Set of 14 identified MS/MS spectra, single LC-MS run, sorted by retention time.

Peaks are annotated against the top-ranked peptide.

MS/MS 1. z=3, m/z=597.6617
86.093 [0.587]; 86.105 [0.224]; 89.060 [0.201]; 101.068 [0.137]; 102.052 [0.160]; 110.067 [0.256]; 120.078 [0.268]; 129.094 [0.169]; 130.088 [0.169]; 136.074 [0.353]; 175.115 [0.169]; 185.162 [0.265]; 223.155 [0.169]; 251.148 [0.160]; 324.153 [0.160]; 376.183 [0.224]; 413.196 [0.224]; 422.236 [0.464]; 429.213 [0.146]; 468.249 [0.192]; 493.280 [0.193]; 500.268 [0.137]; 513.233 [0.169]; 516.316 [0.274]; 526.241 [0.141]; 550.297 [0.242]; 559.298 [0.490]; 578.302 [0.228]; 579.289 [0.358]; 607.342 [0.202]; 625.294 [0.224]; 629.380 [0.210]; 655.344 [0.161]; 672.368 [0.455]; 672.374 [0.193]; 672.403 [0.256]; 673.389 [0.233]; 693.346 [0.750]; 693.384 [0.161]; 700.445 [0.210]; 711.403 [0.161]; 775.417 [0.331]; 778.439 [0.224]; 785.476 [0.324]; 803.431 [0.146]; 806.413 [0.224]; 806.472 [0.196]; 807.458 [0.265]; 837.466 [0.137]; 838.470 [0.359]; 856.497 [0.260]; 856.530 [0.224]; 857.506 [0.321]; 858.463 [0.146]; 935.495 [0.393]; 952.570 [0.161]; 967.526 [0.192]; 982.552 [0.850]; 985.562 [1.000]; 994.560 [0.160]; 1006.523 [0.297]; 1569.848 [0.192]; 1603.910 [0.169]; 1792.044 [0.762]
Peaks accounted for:
422.24	y4+
559.30	y5+
672.37	y6+
785.48	y7+
856.50	y8+
985.56	y9+
493.28	y9++
693.35	b6+
935.50	b8+
468.25	b8++
1006.52	b9+
130.09	y1-NH3+
655.34	y6-NH3+
967.53	y9-H2O+
711.40	y13-NH3++
578.30	b5-H2O+
579.29	b5-NH3+
413.20	int HFGA
120.08	immonium F
Call: (-17.03)-QQLKDPIEAILHFGAK
Probability: 90%
Could also be: none in contention
Calculated monoisotopic mass: 1789.9727 Da

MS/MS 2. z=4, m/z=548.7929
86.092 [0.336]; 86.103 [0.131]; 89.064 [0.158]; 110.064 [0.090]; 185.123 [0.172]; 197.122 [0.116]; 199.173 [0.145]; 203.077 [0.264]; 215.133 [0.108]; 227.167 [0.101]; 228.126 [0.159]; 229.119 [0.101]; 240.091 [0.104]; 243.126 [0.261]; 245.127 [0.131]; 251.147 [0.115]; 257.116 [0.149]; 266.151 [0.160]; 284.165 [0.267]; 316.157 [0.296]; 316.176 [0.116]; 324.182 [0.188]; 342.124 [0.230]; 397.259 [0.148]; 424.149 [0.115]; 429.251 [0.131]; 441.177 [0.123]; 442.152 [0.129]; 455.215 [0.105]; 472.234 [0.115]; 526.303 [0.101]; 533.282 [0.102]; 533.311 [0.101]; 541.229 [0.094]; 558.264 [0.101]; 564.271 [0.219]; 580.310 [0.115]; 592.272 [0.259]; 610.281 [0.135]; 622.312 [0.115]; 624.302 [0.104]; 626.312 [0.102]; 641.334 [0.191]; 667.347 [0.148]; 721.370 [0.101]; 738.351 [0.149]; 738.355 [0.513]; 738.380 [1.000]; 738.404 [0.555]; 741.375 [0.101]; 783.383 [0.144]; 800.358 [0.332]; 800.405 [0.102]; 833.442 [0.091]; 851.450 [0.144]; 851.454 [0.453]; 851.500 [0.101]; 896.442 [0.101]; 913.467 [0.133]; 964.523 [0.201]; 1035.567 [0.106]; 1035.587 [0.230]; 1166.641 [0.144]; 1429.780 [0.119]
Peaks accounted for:
397.26	y3+
526.30	y4+
641.33	y5+
738.38	y6+
851.45	y7+
1035.59	y9+
1166.64	y10+
913.47	b8+
624.30	y5-NH3+
721.37	y6-NH3+
833.44	y7-H2O+
580.31	b5-H2O+
667.35	b6-H2O+
896.44	b8-NH3+
455.22	int LPDE
592.27	int PDELH
Call: ELVQQSDLIMALLPDELHK
Probability: 90%
Could also be: none in contention
Calculated monoisotopic mass: 2191.1559 Da
Taxon: Helicobacter pylori

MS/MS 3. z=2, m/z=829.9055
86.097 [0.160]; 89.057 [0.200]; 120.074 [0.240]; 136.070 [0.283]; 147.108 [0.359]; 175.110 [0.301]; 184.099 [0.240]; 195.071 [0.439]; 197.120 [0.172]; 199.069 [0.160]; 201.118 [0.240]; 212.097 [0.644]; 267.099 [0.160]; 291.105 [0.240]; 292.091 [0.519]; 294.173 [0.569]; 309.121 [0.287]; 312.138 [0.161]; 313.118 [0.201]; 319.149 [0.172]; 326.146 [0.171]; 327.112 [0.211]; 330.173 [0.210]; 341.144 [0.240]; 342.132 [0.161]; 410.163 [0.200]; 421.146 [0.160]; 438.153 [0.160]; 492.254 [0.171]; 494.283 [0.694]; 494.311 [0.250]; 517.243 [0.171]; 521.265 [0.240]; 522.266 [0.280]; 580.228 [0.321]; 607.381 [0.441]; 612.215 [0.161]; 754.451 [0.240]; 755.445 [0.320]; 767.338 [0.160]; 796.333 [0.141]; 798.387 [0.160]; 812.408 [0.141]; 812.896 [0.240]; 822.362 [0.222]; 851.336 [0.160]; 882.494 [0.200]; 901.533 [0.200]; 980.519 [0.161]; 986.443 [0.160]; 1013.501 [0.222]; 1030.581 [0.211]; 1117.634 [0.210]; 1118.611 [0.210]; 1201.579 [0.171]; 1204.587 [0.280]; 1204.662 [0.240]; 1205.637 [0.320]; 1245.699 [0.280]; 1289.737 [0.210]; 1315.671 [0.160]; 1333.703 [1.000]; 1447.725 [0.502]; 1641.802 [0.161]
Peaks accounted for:
607.38	y5+
754.45	y6+
901.53	y7+
1030.58	y8+
1447.73	y12+
326.15	b3+
1315.67	y11-H2O+
309.12	b3-NH3+
438.15	b4-NH3+
612.22	b6-NH3+
86.10	immonium L/I
Call: NPNESSEFFISLFK
Probability: 90%
Could also be: none in contention
Calculated monoisotopic mass: 1657.7988 Da
Taxon: Helicobacter pylori

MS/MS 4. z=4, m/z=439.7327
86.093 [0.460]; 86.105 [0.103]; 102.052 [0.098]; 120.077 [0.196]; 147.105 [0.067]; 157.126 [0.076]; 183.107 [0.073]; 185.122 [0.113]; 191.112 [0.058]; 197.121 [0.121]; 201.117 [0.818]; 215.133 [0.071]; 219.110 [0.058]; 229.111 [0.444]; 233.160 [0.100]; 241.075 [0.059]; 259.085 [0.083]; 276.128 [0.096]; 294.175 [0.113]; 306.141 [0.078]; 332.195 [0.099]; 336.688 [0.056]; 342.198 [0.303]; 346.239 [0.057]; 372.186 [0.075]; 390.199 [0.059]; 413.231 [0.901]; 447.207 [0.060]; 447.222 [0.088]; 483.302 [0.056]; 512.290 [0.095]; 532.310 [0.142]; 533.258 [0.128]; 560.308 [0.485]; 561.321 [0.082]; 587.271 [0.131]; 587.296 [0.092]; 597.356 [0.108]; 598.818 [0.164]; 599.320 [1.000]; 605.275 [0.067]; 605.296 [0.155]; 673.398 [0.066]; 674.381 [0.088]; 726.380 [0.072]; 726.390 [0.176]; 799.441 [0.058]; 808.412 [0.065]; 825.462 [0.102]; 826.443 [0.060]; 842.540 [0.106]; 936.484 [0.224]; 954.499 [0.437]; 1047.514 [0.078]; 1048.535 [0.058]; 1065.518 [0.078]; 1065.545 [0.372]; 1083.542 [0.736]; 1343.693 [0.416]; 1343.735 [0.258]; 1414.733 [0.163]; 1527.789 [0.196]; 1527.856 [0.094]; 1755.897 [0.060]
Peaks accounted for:
346.24	y3+
483.30	y4+
597.36	y5+
726.39	y6+
825.46	y7+
413.23	y7++
954.50	y8+
1083.54	y9+
598.82	y10++
1343.69	y11+
1414.73	y12+
342.20	b3+
560.31	b5+
673.40	b6+
936.48	y8-H2O+
1065.55	y9-H2O+
532.31	a5+
332.20	int LAF
390.20	int FLE
86.09	immonium L/I
Call: DILAFLEEVENHAKK
Probability: 99%
Could also be: none in contention
Calculated monoisotopic mass: 1754.9203 Da
Taxon: Helicobacter pylori

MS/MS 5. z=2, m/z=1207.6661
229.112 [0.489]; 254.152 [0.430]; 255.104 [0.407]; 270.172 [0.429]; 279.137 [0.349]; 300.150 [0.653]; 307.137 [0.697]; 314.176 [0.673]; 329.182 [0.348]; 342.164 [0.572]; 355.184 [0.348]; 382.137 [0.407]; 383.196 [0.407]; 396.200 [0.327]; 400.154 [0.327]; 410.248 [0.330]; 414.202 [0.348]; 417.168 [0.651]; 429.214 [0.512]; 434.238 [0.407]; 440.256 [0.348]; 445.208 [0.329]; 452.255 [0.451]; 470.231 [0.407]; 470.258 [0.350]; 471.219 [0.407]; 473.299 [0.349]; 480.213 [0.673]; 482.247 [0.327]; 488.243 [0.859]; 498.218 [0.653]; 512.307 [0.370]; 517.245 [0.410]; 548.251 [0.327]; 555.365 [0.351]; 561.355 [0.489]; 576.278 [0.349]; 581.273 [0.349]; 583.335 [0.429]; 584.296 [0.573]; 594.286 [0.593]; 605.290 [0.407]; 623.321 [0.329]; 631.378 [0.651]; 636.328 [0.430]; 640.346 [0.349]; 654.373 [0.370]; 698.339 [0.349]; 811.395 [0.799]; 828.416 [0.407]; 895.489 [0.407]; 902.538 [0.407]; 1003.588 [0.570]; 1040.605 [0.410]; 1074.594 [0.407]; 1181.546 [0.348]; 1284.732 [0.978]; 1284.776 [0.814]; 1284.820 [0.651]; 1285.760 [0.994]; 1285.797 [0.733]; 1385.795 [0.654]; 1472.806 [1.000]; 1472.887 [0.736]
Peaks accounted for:
473.30	y4+
631.38	y6+
902.54	y9+
1003.59	y10+
1074.59	y11+
1284.73	y13+
1385.80	y14+
1472.81	y15+
417.17	b5+
400.15	b5-NH3+
498.22	b6-H2O+
811.40	b9-H2O+
470.26	int PLATS
583.34	int PLATSL
Call: SSGQGVIEALSTPLATSLAASNLVK
Probability: 90%
Could also be: none in contention
Calculated monoisotopic mass: 2413.3064 Da

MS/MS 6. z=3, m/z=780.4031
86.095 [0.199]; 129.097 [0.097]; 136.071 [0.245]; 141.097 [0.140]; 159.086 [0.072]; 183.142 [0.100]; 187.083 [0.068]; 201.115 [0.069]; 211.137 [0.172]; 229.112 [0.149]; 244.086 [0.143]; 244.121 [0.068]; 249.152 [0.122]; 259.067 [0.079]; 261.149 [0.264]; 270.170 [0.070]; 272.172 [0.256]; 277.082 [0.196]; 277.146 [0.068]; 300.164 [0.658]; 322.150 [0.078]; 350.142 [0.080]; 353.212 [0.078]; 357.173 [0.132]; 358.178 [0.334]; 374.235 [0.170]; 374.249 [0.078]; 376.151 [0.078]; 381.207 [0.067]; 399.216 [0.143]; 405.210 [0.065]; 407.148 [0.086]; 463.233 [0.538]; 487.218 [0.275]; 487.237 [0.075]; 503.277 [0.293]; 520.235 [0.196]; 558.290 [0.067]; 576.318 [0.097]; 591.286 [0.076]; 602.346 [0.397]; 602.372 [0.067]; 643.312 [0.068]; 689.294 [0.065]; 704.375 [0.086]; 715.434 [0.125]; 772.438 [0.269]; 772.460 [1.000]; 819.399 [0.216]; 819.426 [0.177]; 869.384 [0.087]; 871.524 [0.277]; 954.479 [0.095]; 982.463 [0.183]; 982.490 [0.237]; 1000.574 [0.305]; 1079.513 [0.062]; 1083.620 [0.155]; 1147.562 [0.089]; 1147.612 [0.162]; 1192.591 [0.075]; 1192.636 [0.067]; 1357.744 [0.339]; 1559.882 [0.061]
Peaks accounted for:
374.24	y3+
503.28	y4+
602.35	y5+
715.43	y6+
772.46	y7+
871.52	y8+
1000.57	y9+
1147.61	y10+
1357.74	y12+
463.23	b3+
576.32	b4+
704.38	b5+
819.40	b6+
982.46	b7+
1079.51	b8+
1192.59	b9+
272.17	a2+
357.17	int LQD
358.18	int PLM(+15.99)
376.15	int DYP
405.21	int YLQ
487.22	int PLM(+15.99)E
520.24	int YLQD
643.31	int PLM(+15.99)EVG
86.10	immonium L/I
Call: IWYLQDYPLM(+15.99)EVGIVELNK
Probability: 99%
Could also be: none in contention
Calculated monoisotopic mass: 2338.1919 Da
Taxon: Helicobacter pylori

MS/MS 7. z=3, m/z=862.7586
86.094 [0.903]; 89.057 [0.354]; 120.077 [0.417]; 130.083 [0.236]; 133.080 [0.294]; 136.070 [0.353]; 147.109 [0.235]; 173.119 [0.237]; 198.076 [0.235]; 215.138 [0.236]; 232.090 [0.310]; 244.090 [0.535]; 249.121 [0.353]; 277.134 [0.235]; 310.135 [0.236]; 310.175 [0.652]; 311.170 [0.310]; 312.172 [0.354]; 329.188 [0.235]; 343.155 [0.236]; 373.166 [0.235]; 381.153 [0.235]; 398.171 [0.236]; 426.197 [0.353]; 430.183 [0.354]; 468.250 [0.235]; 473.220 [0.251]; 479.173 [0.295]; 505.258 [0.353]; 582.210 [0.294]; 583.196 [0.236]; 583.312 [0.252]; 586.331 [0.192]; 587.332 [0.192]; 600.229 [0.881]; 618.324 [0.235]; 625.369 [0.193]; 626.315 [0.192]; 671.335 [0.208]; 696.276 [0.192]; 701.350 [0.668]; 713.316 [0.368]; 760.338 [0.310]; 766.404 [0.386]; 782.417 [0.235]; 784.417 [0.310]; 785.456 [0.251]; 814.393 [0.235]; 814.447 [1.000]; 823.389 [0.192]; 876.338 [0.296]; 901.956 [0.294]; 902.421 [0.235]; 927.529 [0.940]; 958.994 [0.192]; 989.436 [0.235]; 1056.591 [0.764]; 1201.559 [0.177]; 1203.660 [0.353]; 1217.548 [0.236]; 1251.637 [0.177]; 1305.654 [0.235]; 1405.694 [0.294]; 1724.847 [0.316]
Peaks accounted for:
310.18	y2+
586.33	y4+
701.35	y5+
814.45	y6+
927.53	y7+
1405.69	y11+
244.09	b3+
343.16	b4+
671.34	b7+
784.42	b8+
766.40	b8-H2O+
479.17	int ESDF
600.23	int PNGESD
86.09	immonium L/I
Call: GDAVSIQLPNGESDFEILDIYYK
Probability: 90%
Could also be: none in contention
Calculated monoisotopic mass: 2585.2537 Da
Taxon: Helicobacter pylori

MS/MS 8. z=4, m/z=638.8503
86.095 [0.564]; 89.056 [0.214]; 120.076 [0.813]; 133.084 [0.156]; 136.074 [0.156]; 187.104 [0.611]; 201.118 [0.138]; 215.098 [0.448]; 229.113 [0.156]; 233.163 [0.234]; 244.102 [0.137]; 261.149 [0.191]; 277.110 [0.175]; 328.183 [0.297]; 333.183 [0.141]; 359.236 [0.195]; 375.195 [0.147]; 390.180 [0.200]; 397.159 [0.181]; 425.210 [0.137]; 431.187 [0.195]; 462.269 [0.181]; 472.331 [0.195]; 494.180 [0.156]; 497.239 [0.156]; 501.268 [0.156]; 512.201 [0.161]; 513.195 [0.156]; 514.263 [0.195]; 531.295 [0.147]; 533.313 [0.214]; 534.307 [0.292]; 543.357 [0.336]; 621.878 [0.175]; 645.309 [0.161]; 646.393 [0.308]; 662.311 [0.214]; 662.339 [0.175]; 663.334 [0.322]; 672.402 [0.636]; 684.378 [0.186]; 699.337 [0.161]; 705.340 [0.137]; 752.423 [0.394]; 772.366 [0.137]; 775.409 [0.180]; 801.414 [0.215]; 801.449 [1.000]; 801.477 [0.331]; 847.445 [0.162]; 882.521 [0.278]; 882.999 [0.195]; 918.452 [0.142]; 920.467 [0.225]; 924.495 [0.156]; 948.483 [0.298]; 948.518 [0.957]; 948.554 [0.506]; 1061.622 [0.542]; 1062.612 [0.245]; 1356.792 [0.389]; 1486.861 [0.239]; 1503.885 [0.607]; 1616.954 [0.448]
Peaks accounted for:
672.40	y6+
621.88	y11++
1356.79	y12+
1503.89	y13+
752.42	y13++
1616.95	y14+
882.52	y15++
514.26	b5+
497.24	b5-NH3+
772.37	b7-NH3+
918.45	b8-H2O+
390.18	int NFQ
86.10	immonium L/I
Call: INTANFQFLFNLGLRMNLARAK
Probability: 90%
Could also be: none in contention
Calculated monoisotopic mass: 2551.3846 Da

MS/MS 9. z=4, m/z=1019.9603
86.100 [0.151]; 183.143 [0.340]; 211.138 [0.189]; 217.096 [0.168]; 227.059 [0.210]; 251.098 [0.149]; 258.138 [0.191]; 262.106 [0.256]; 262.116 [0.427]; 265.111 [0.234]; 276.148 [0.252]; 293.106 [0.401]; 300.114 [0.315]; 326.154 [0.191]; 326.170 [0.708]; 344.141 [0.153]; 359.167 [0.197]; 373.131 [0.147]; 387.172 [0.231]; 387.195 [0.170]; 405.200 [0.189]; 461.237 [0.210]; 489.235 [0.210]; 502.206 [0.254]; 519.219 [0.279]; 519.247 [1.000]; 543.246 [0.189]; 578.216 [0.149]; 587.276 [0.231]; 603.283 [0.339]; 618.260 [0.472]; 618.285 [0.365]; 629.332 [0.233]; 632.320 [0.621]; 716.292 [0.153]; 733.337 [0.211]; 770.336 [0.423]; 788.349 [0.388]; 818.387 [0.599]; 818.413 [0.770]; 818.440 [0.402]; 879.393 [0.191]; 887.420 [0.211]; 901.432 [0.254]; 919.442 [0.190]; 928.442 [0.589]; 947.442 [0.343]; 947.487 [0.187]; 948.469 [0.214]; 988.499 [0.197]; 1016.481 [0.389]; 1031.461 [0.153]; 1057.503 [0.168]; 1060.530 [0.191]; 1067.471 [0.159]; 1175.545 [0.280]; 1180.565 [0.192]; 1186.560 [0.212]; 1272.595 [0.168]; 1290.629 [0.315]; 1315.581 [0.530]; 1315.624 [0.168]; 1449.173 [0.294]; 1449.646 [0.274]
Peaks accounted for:
405.20	y3+
519.25	y4+
632.32	y5+
818.41	y6+
947.44	y7+
1060.53	y8+
1175.55	y9+
1272.60	y31+++
262.12	b2+
359.17	b3+
587.28	b5+
879.39	b7+
1067.47	b9+
1180.57	b10+
387.20	y3-H2O+
502.21	y4-NH3+
326.17	int PID
489.24	int PIDY
Call: FNPIDYESTIPSDFRPIDEEEYEDDLEWLNEEK
Probability: 90%
Could also be: none in contention
Calculated monoisotopic mass: 4075.8011 Da
Taxon: Helicobacter pylori

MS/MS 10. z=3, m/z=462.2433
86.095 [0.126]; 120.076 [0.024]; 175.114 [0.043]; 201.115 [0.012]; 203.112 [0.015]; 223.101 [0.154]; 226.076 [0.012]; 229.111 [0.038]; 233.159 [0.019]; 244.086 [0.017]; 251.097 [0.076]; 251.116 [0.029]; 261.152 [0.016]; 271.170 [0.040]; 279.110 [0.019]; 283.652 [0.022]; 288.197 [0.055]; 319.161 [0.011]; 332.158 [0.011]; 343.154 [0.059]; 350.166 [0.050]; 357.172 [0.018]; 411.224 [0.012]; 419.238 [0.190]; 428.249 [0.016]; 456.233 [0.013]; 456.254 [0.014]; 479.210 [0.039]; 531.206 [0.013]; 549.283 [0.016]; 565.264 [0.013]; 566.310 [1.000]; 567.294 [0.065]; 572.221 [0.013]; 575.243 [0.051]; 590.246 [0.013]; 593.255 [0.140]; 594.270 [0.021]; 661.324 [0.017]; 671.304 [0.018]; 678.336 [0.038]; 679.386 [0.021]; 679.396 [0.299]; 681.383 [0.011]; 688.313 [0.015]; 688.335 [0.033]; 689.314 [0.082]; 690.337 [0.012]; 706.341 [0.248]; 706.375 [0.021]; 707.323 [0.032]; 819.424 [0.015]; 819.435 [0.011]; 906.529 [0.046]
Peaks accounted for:
419.24	y3+
566.31	y4+
679.40	y5+
906.53	y7+
350.17	b3+
479.21	b4+
593.26	b5+
706.34	b6+
819.42	b7+
549.28	y4-NH3+
332.16	b3-H2O+
575.24	b5-H2O+
688.34	b6-H2O+
689.31	b6-NH3+
565.26	a5+
86.10	immonium L/I
Call: SYVENILFMLR
Probability: 99%
Could also be: none in contention
Calculated monoisotopic mass: 1383.7221 Da
Taxon: Helicobacter pylori

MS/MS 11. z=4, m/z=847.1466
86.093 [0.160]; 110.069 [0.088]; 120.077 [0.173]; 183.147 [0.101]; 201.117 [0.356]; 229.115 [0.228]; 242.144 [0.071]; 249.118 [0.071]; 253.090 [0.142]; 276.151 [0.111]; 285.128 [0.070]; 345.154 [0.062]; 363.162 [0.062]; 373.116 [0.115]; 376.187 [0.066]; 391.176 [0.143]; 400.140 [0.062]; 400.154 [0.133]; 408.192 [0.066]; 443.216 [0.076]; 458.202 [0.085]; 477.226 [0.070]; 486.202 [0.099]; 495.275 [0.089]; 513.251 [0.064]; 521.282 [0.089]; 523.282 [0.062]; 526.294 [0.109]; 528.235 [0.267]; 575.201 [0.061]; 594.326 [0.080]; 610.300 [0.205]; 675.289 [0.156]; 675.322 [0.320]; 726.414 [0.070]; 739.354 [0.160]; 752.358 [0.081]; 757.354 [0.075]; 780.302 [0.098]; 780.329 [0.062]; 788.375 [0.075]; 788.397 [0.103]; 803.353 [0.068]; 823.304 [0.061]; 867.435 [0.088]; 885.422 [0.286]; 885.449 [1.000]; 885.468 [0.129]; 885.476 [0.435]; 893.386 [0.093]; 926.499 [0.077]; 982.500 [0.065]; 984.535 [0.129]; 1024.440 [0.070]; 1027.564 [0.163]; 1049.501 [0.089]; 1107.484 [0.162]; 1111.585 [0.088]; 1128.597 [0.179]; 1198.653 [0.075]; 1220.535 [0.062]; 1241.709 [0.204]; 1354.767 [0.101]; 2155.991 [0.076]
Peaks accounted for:
276.15	y2+
391.18	y3+
528.24	y4+
675.32	y5+
788.40	y6+
885.45	y7+
443.22	y7++
1198.65	y10+
229.12	b2+
376.19	b3+
477.23	b4+
867.44	y7-H2O+
345.15	int C(+57.02)AI
363.16	int FTN
373.12	int PC(+57.02)D
486.20	int PC(+57.02)DI
86.09	immonium L/I
110.07	immonium H
120.08	immonium F
Call: DIFTNNDC(+57.02)AIGNVHPC(+57.02)DIMTLVPIFHDEK
Probability: 90%
Could also be: none in contention
Calculated monoisotopic mass: 3384.5577 Da

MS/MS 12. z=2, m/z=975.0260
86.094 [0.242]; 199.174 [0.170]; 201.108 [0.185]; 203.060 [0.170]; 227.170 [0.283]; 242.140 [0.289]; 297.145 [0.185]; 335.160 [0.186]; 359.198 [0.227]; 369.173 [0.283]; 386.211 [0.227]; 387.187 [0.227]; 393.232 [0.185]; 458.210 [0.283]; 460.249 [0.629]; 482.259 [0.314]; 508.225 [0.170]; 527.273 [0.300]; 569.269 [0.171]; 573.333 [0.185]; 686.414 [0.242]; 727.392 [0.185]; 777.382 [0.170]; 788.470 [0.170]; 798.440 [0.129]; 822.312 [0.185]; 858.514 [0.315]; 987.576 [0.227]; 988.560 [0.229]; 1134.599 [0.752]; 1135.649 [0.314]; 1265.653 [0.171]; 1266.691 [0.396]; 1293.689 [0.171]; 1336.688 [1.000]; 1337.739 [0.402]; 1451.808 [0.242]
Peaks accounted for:
359.20	y3+
460.25	y4+
573.33	y5+
686.41	y6+
858.51	y8+
1134.60	y10+
1265.65	y11+
1336.69	y12+
482.26	b5-H2O+
387.19	int IADS
86.09	immonium L/I
Call: LIADSIAMFEATLITPSR
Probability: 90%
Could also be: none in contention
Calculated monoisotopic mass: 1948.0339 Da

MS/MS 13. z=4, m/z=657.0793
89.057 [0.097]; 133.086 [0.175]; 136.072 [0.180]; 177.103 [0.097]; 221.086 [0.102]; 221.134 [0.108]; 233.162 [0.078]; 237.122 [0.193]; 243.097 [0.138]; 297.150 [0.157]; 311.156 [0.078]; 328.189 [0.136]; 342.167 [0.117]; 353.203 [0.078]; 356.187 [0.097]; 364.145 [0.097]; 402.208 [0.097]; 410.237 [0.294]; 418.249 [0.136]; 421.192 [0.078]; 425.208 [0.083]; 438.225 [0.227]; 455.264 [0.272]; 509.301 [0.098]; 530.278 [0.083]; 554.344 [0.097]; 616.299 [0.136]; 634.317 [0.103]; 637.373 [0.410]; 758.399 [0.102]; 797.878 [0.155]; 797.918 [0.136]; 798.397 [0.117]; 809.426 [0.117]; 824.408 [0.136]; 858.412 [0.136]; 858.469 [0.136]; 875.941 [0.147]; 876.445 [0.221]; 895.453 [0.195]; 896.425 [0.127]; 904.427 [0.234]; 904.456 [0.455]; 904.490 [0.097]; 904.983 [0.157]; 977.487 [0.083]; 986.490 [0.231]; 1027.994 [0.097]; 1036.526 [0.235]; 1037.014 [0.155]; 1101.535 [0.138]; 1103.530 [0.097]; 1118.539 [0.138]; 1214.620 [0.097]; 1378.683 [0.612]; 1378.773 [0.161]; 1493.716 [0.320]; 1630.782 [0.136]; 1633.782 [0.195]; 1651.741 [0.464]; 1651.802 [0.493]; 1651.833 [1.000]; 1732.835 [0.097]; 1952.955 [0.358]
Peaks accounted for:
418.25	y3+
1118.54	y8+
1378.68	y10+
1493.72	y11+
797.88	y12++
1651.80	y13+
875.94	y14++
904.46	y15++
455.26	b5+
530.28	y4-NH3+
824.41	y6-NH3+
1633.78	y13-H2O+
1732.84	y14-H2O+
895.45	y15-H2O++
1952.96	y16-H2O+
1027.99	y17-NH3++
637.37	b7-H2O+
876.45	y14++ 13C
Call: VGANLVTYGVGTDFLYNFFERSR
Probability: 90%
Could also be: none in contention
Calculated monoisotopic mass: 2624.3023 Da

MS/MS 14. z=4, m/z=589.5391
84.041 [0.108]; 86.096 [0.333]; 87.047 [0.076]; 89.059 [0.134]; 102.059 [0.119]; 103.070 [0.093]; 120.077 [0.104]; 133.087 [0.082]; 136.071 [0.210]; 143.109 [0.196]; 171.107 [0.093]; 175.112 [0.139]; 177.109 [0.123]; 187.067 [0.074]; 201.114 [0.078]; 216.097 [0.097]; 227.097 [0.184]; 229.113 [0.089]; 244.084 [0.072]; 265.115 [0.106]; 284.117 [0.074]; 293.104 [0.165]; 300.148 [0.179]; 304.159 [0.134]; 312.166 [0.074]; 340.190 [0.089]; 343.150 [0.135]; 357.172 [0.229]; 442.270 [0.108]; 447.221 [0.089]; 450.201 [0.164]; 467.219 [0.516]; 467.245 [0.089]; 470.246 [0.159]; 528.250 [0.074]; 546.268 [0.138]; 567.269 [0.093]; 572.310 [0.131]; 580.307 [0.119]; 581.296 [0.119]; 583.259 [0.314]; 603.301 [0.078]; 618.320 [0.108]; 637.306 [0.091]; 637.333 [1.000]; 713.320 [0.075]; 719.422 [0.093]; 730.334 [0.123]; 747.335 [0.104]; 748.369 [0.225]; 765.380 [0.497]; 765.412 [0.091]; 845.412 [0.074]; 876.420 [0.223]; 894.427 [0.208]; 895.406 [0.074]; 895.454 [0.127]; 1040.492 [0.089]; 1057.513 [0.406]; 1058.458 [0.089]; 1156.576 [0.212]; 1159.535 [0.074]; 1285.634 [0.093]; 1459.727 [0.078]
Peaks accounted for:
304.16	y2+
467.22	y3+
580.31	y4+
637.33	y5+
765.38	y6+
894.43	y7+
1057.51	y8+
1156.58	y9+
357.17	b4+
450.20	y3-NH3+
748.37	y6-NH3+
876.42	y7-H2O+
447.22	int ADIF
86.10	immonium L/I
Call: GLADIFPEINEVYEQGLYER
Probability: 90%
Could also be: none in contention
Calculated monoisotopic mass: 2354.1430 Da
Taxon: Helicobacter pylori

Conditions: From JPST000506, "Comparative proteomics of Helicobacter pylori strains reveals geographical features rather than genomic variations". Digestion of the proteins employed trypsin.